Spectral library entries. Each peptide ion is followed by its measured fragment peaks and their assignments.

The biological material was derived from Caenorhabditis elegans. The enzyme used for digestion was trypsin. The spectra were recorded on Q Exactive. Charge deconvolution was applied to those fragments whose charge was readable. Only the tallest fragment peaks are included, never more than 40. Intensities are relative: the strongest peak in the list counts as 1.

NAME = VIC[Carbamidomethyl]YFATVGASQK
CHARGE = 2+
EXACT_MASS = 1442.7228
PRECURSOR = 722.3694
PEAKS
147.112 (0.15) y1+
152.056 (1.00)
153.348 (0.12)
174.159 (0.23)
185.165 (0.23) a2+
195.858 (0.12)
196.177 (0.13)
197.594 (0.12)
213.158 (0.13) b2+
218.289 (0.11)
239.110 (0.11)
248.375 (0.14)
269.412 (0.11)
296.105 (0.23)
373.190 (0.18) b3+
442.132 (0.16)
471.167 (0.21) C[Carbamidomethyl]YF internal
490.260 (0.12) y5+
506.517 (0.13)
589.329 (0.18) y6+
636.054 (0.12)
717.368 (0.16)
908.482 (0.31) y9+
1231.579 (0.17) y11+
1271.063 (0.15)
1304.804 (0.14)
Probability correct: 99%

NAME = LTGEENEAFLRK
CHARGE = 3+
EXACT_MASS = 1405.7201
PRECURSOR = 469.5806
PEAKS
142.122 (0.45)
147.112 (0.55) y1+
157.133 (0.14)
159.076 (0.44)
170.092 (0.36)
173.128 (0.13)
175.119 (0.58)
185.127 (0.12)
185.164 (0.21)
187.071 (0.21)
187.144 (0.73) a2+
189.086 (0.14)
197.128 (0.49) b2-H2O+
201.123 (0.13)
215.139 (0.84) b2+
217.082 (0.16)
218.096 (0.16)
246.090 (0.13)
335.192 (0.16)
339.164 (0.13)
416.298 (0.18) y3+
440.263 (0.12)
461.244 (0.20)
483.231 (0.18)
524.250 (0.16)
563.364 (0.32) y4+
596.314 (0.17)
596.802 (0.49) y10++
597.309 (0.51)
634.403 (0.63) y5+
647.324 (0.51) y11++
694.351 (0.85)
695.370 (0.34)
724.365 (0.40)
735.377 (0.40)
763.444 (0.13) y6+
877.489 (0.32) y7+
1006.527 (0.13) y8+
1024.539 (1.00)
1153.583 (0.60)
Probability correct: 99%

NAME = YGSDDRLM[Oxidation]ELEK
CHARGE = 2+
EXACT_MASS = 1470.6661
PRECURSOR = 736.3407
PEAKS
147.113 (0.21) y1+
159.092 (0.02)
193.098 (0.02) a2+
221.093 (0.07) b2+
240.134 (0.03)
243.133 (0.02)
258.145 (0.12) y2-H2O+
260.197 (0.02)
276.156 (0.09) y2+
364.151 (0.07)
389.242 (0.06) y3+
423.151 (0.01) b4+
477.233 (0.07)
493.270 (0.02)
518.283 (0.01) y4+
538.179 (0.01) b5+
560.281 (0.08)
654.806 (0.01) y11++
659.347 (0.04)
663.292 (0.02) b11++
669.310 (0.01)
694.276 (0.01) b6+
695.346 (0.01)
695.830 (0.02)
954.403 (0.02) b8+
1019.442 (0.09) b9-CH4SO+
1049.529 (0.06) y8+
1083.445 (0.16) b9+
1132.527 (0.03) b10-CH4SO+
1168.535 (0.05) a10+
1196.526 (0.06) b10+
1228.533 (0.01)
1233.575 (0.05) y10-H2O+
1244.607 (0.03) y11-CH4SO+
1261.573 (0.16) b11-CH4SO+
1325.567 (0.13) b11+
1343.603 (0.01)
1407.676 (1.00)
1435.621 (0.01)
1453.664 (0.08)
Probability correct: 99%

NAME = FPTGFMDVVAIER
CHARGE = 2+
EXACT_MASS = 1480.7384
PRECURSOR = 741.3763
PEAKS
149.045 (0.12)
152.056 (0.09)
167.055 (0.21)
171.112 (0.09) VA internal
175.119 (0.16) y1+
199.108 (0.13) PT internal
217.133 (0.30) a2+
221.084 (0.05)
225.043 (0.10)
239.095 (0.14)
245.129 (0.17) b2+
256.128 (0.06) PTG internal
281.051 (0.11)
288.135 (0.04)
299.061 (1.00)
300.138 (0.16)
341.018 (0.05)
344.977 (0.13)
346.176 (0.04) b3+
355.069 (0.13)
359.028 (0.51)
375.202 (0.14) a4+
403.197 (0.15) b4+
415.036 (0.22)
488.281 (0.14) y4+
522.271 (0.06)
587.351 (0.19) y5+
625.207 (0.13)
643.218 (0.07)
686.420 (0.28) y6+
801.447 (0.34) y7+
932.485 (0.53) y8+
1079.558 (0.28) y9+
1136.572 (0.75) y10+
1237.630 (0.67) y11+
1238.618 (0.29)
1334.676 (0.49) y12+
1334.691 (0.05)
1463.734 (0.04)
1481.746 (0.28) prec+
Probability correct: 99%